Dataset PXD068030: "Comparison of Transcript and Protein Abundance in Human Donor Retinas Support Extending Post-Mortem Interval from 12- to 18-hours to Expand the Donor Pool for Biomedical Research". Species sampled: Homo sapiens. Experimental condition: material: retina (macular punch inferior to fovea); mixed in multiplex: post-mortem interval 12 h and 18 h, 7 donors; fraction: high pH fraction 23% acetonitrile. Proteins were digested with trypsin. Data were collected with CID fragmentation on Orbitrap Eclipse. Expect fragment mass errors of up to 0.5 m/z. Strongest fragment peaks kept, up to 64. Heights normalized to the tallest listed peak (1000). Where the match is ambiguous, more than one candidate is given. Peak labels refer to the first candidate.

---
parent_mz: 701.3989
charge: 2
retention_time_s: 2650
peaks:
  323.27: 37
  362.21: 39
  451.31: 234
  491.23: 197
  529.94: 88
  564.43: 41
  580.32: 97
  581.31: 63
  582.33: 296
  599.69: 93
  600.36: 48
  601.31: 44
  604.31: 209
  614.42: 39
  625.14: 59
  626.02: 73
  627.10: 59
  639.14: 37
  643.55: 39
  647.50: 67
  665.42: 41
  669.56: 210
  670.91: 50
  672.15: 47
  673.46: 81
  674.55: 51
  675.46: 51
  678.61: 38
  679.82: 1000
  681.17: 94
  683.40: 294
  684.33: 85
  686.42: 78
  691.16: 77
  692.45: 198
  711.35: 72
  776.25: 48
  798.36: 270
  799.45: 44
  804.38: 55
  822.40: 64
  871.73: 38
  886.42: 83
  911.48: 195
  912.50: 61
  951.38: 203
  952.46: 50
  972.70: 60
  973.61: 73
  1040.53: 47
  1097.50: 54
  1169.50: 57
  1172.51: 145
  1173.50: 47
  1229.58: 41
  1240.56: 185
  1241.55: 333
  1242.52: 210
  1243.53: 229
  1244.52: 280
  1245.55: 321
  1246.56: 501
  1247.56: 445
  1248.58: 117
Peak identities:
ion	m/z
b1	362.21
y1	451.31
b2	491.23
y2	580.32
b3	604.31
p-H2O²⁺	692.45
y3	711.35
y4	798.36
y4 13C	799.45
b5-H2O	804.38
b5	822.40
y5	911.48
y5 13C	912.50
b6	951.38
b6 13C	952.46
y6	1040.53
First choice: [+304.2071]-GEISMEK[+304.2071]
ID confidence: high, 99%
Chemical formula: C48[13C]14H106N10[15N]4O19S | Calculated mass: 1400.7830 Da | Cleavages seen: 6 of 6